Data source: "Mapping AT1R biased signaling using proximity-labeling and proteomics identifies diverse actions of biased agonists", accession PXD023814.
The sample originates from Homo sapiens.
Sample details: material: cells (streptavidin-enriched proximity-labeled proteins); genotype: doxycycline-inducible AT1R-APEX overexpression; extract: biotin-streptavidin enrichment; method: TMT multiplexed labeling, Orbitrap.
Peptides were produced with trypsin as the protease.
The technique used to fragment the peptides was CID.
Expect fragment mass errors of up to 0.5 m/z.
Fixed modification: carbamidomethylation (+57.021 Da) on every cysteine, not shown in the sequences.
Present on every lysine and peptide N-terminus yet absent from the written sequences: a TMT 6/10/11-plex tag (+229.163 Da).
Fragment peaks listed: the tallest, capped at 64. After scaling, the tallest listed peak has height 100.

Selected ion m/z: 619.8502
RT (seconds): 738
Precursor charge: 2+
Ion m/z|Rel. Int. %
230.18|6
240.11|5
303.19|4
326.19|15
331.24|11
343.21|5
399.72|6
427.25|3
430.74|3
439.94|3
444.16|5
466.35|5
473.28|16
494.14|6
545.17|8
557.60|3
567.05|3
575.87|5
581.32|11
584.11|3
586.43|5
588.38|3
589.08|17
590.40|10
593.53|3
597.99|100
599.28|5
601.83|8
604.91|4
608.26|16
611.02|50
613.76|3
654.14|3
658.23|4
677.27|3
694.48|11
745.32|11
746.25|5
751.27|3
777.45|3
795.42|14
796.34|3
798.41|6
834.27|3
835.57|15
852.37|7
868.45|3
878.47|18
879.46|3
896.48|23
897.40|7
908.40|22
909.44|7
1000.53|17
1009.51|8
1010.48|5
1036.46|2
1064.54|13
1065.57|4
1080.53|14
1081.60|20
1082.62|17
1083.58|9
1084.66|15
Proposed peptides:
#1 TYSLTTPAR [very strong]
Error: -0.9 ppm; Bonds covered: 7 of 8; Protein's organism: Homo sapiens; Measured neutral mass: 1237.686 Da; Residues whose order the peaks leave open: P7-A8
Peak assignments:
| m/z | ion |
|---|---|
| 611.02 | precursor-18^2 |
| 896.48 | b6 |
| 908.40 | y8 |
| 878.47 | b6-18 |
| 326.19 | y3-17 |
| 795.42 | b5 |
| 1064.54 | b8 |
| 581.32 | b3 |
| 694.48 | b4 |
| 331.24 | b1 |
| 745.32 | y7 |
| 909.44 | y8+i |
| 897.40 | b6+i |
| 494.14 | b2 |
| 343.21 | y3 |
| 466.35 | a2 |
| 444.16 | y4 |
| 746.25 | y7+i |
| 303.19 | a1 |
| 1065.57 | b8+i |
| 796.34 | b5+i |
| 868.45 | a6 |
| 427.25 | y4-17 |
| 879.46 | b6-18+i |
| 777.45 | b5-18 |